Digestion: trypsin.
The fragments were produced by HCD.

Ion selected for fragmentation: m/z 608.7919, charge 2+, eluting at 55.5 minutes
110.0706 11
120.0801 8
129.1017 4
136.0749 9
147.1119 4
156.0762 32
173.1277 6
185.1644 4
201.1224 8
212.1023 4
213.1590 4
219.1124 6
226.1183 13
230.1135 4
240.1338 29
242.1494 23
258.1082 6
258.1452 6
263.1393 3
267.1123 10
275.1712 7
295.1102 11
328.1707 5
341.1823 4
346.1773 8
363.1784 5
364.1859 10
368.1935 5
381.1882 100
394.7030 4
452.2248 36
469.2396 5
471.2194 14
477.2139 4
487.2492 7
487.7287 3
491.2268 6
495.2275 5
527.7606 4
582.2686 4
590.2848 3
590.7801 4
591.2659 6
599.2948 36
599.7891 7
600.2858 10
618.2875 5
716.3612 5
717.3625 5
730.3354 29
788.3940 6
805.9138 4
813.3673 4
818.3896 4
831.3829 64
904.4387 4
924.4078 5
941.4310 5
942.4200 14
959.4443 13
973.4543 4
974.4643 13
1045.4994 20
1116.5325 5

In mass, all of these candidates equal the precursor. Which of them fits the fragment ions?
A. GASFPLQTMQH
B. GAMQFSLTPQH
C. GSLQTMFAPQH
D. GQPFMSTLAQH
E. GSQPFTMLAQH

Choice C (GSLQTMFAPQH).

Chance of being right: 99%
Assigned peaks: 381.1882: y3 | 831.3829: y7 | 599.2948: y5 | 452.2248: y4 | 156.0762: y1 | 730.3354: y6 | 240.1338: b3-H2O | 242.1494: int(LQ) | 942.4200: y8-NH3 | 471.2194: y8-H2O++ | 226.1183: int(PQ) | 959.4443: y8 | 110.0706: Imm-H | 600.2858: parent-NH3++ | 267.1123: y2-NH3 | 120.0801: Imm-F | 201.1224: int(SL) | 599.7891: parent-H2O++ | 487.2492: b5 | 258.1452: b3 | 219.1124: int(FA) | 173.1277: int(SL-CO) | 941.4310: y8-H2O | 363.1784: y3-H2O | 368.1935: b4-H2O | 618.2875: b6 | 469.2396: b5-H2O | 818.3896: b8-H2O | 582.2686: y5-NH3 | 230.1135: int(QT) | 813.3673: y7-H2O | 527.7606: y9-H2O++ | 212.1023: int(QT-H2O)